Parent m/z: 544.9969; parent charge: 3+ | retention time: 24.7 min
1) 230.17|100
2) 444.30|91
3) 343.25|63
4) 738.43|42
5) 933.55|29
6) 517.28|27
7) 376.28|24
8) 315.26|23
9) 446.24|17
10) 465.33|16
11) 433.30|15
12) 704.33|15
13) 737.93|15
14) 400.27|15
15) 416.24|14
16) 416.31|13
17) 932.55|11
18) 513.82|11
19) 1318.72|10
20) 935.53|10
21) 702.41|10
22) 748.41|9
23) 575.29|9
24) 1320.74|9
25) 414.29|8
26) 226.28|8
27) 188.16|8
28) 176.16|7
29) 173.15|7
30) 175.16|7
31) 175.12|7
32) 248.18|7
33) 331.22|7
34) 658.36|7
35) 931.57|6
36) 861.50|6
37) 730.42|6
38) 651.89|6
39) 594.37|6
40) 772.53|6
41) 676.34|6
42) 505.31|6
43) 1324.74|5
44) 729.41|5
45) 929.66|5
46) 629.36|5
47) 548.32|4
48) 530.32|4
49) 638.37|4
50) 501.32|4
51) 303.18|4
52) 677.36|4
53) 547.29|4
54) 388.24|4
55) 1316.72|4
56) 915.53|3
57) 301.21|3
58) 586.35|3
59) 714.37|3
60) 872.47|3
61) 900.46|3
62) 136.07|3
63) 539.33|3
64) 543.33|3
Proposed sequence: (+229.16)-TDEEPVK(+229.16)K(+229.16) (0.80)
Interpreted peaks: intact tag = 230.17 | y1 = 376.28 | b2 = 446.24 | y4(2+) = 465.33 | b4 = 704.33 | b3 = 575.29 | b1 = 331.22 | y7(2+) = 651.89 | y6(2+) = 594.37 | a4 = 676.34 | y4 = 929.66 | b7(2+) = 629.36 | a3 = 547.29 | b6 = 900.46 | parent-NH3(3+) = 539.33

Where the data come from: The origin of the sample is Homo sapiens. Sample conditions: strain: SaOS-2; material: osteosarcoma cells; tmt mix: MST4 overexpression and empty vector control, three replicates each. The proteins were cleaved with trypsin. Spectra were recorded on Orbitrap Fusion using HCD fragmentation.